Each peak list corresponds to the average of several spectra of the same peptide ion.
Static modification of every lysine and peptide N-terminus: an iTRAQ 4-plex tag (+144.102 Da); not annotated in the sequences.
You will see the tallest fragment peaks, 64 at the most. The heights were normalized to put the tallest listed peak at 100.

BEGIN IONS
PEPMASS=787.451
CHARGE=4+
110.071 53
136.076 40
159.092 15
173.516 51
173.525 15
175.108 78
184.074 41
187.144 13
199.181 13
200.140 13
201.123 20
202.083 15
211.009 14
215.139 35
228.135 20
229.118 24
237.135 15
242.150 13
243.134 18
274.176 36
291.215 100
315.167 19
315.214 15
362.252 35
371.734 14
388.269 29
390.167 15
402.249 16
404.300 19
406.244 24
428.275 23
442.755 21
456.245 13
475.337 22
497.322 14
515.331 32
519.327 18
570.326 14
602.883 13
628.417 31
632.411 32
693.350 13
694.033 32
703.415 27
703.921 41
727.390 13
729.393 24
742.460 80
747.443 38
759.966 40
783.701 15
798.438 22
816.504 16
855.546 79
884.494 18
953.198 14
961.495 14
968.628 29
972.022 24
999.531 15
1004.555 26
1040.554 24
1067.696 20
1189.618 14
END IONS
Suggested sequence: GLSLINLIVHSNLIIQQFDHDIIDK
Certainty: very high, 99%
Molecular formula: C138[13C]6H236N36[15N]2O40 | Intensity explained: 61% | Backbone bonds with an ion: 19 of 24 | Order taken from the database: G1-L2, S11-N12, I15-F18
Marked peaks: 291.215: y1, 742.460: b6, 855.546: b7, 110.071: imm(H), 184.074: int(SN-H2O), 703.921: b12^2+ isotope, 759.966: b13^2+, 747.443: y5, 515.331: b4, 694.033: y16^3+, 632.411: y4, 628.417: b5, 968.628: b8, 703.415: b12^2+, 972.022: y15^2+, 406.244: y2, 1040.554: y16^2+, 229.118: int(DI), 442.755: y6^2+, 228.135: int(IN), 1067.696: b9, 201.123: int(LS), 315.167: int(SNL), 884.494: y6, 519.327: y3, 402.249: b3, 816.504: b14^2+, 315.214: b2, 202.083: int(SN), 999.531: y7, 237.135: int(VH), 497.322: b4-H2O, 602.883: b10^2+, 693.350: y10-NH3^2+, 242.150: int(IQ), 200.140: int(IN-CO)

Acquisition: The sample analysed here came from Plasmodium falciparum. Precursors were fragmented using HCD.